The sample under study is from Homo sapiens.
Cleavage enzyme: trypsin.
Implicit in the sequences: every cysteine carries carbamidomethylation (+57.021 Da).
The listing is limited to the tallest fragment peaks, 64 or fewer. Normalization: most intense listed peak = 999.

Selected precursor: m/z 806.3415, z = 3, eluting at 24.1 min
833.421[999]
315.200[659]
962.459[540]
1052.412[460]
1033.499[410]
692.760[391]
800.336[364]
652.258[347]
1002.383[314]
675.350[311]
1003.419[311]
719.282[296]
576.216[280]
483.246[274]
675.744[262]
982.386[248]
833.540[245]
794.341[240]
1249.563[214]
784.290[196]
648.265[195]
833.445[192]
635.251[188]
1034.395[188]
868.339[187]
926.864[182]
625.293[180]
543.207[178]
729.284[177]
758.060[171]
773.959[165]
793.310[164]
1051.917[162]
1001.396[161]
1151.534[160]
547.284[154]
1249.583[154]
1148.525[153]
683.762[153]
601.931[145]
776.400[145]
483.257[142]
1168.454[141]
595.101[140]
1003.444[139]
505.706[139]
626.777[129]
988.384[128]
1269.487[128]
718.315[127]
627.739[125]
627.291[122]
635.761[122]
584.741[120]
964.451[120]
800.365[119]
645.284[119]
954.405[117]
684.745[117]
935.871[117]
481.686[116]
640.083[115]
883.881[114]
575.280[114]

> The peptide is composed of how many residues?
Its length is 22 residues.

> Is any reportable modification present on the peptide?
Yes. Modification list: phosphorylation on S3.

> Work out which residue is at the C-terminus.
Lysine [K].

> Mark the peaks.
315.200 = y3 | 547.284 = y5 | 675.350 = y6 | 776.400 = y7 | 833.421 = y8 | 962.459 = y9 | 1033.499 = y10 | 1148.525 = y11 | 1249.563 = y12 | 625.293 = y12(2+) | 718.315 = y14(2+) | 652.258 = b5 | 868.339 = b7 | 982.386 = b8 | 1168.454 = b10 | 1269.487 = b11 | 635.251 = b11(2+) | 692.760 = b12(2+) | 935.871 = b17(2+) | 1001.396 = b18(2+) | 1051.917 = b19(2+) | 1003.419 = y19-NH3(2+) | 483.246 = b4-H3PO4 | 576.216 = b10-NH3(2+) | 683.762 = b12-H2O(2+) | 719.282 = b13-H2O(2+) | 784.290 = b14-NH3(2+) | 926.864 = b17-H2O(2+) | 800.336 = precursor-H2O(3+)

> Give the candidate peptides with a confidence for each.
RAS(ph)WASENGETDAEGTQMTPAK (95%)

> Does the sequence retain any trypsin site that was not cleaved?
1 missed: after R1.

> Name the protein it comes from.
General transcription factor 3C polypeptide 1 (GTF3C1, Q12789), residues 1863 to 1884.

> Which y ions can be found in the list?
y3, y5, y6, y7, y8, y9, y10, y11, y12 and y14.

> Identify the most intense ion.
m/z 833.421 is due to y8, that is, the last 8 residues (GTQMTPAK), charge 1+.